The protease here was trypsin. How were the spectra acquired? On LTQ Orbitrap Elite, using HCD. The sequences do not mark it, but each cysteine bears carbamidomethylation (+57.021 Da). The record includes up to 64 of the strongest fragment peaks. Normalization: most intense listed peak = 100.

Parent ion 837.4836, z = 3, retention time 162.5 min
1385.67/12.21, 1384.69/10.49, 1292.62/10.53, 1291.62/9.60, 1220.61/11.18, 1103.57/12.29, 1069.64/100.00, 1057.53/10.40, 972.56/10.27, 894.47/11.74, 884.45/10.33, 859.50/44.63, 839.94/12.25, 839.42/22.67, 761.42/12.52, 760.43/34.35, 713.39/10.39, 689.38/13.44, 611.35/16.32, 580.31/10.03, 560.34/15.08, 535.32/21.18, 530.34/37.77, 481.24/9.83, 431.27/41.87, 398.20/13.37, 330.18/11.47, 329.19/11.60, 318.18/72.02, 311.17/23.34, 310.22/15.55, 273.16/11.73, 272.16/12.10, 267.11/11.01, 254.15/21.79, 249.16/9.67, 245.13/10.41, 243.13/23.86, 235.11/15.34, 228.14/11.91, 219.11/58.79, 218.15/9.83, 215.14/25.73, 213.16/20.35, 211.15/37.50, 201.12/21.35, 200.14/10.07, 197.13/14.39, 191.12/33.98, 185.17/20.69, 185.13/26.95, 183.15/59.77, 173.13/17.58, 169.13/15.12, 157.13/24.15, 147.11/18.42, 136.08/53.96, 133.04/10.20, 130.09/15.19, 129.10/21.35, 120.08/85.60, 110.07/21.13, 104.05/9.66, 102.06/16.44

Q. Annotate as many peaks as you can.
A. 1069.64 y10, 120.08 Imm-F, 318.18 b3, 183.15 int. PI-28, 219.11 b2, 859.50 y8, 431.27 b4, 530.34 b5, 211.15 int. PI, 760.43 y7, 191.12 a2, 215.14 int. TL, 311.17 int. NPV, 129.10 y1-18, 201.12 y2-17, 535.32 y10^2, 185.17 int. VL-28, 213.16 int. VL, 147.11 y1, 102.06 Imm-E, 310.22 int. VPI, 130.09 y1-17, 169.13 int. PV-28, 560.34 y5, 197.13 int. PV, 689.38 y6, 398.20 int. SNPV, 272.16 y5-17^2, 329.19 y3-17, 972.56 y9, 200.14 y2-18, 218.15 y2

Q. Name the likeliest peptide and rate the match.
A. AFVLVISNPVNSTVPIVAETLQAK
Match confidence: firm, 99%

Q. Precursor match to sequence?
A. The theoretical value, m/z 837.4791, yields a relative error of +5.3 ppm.